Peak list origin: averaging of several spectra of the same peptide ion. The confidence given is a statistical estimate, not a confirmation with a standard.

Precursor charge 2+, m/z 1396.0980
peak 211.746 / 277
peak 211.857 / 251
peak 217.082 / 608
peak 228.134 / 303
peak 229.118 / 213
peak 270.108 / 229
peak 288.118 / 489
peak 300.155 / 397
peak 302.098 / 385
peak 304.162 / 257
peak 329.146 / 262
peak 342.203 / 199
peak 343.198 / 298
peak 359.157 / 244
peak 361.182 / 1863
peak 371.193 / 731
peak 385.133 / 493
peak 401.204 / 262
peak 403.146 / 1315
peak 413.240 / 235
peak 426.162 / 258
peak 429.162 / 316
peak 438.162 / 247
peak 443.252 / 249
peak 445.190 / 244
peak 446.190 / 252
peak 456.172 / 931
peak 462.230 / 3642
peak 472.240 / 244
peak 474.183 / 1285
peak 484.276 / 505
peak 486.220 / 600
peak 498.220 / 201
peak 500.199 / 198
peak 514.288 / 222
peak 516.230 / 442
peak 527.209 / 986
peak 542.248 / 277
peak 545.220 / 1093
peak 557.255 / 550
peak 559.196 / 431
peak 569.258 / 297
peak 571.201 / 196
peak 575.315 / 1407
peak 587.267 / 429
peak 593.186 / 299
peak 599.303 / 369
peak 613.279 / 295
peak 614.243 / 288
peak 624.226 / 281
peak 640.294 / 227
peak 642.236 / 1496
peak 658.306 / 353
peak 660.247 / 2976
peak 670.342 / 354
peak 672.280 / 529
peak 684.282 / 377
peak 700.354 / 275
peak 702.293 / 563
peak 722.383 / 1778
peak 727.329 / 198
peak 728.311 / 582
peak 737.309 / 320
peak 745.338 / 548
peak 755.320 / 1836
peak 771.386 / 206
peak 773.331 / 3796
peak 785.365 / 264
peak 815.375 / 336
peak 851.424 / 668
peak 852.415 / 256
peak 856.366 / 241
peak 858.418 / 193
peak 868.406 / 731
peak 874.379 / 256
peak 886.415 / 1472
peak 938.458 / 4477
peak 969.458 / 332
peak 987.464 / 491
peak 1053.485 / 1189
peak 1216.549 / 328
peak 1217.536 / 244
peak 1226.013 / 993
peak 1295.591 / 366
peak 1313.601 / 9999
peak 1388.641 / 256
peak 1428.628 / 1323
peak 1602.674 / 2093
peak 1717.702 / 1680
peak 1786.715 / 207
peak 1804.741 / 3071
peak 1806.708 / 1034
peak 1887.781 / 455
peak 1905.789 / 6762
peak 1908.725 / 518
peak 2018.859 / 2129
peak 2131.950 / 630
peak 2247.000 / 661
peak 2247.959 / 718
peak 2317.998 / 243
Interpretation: TDADAADLITSDC[Propionamide]DPYDSEFITGER
Chance of being right: 99%
PTMs: propionamide on C13; Elemental formula: C116H175N29O49S; Explained intensity: 80%; Cleavages seen: 22 of 24; Protein's organism: Escherichia coli
Identified fragments: 217.082 = b(2); 229.118 = DL internal; 270.108 = b(3)-H2O; 288.118 = b(3); 300.155 = ADL internal; 302.098 = DAD internal; 304.162 = y(2); 329.146 = ADAA internal; 342.203 = DLI internal; 361.182 = y(3); 371.193 = AADL internal; 385.133 = b(4)-H2O; 401.204 = ITGE internal; 403.146 = b(4); 413.240 = ADLI internal; 443.252 = DLIT internal; 446.190 = a(5); 456.172 = b(5)-H2O; 462.230 = y(4); 474.183 = b(5); 527.209 = b(6)-H2O; 545.220 = b(6); 575.315 = y(5); 642.236 = b(7)-H2O; 660.247 = b(7); 722.383 = y(6); 745.338 = a(8); 755.320 = b(8)-H2O; 773.331 = b(8); 851.424 = y(7); 852.415 = y(7) 13C; 858.418 = a(9); 868.406 = b(9)-H2O; 886.415 = b(9); 938.458 = y(8); 969.458 = b(10)-H2O; 987.464 = b(10); 1053.485 = y(9); 1216.549 = y(10); 1217.536 = y(10) 13C; 1295.591 = y(11)-H2O; 1313.601 = y(11); 1428.628 = y(12); 1602.674 = y(13); 1717.702 = y(14); 1786.715 = y(15)-H2O; 1804.741 = y(15); 1887.781 = y(16)-H2O; 1905.789 = y(16); 2018.859 = y(17); 2131.950 = y(18); 2317.998 = y(20)

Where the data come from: Sampled organism(s): Escherichia coli. Fragmentation: HCD.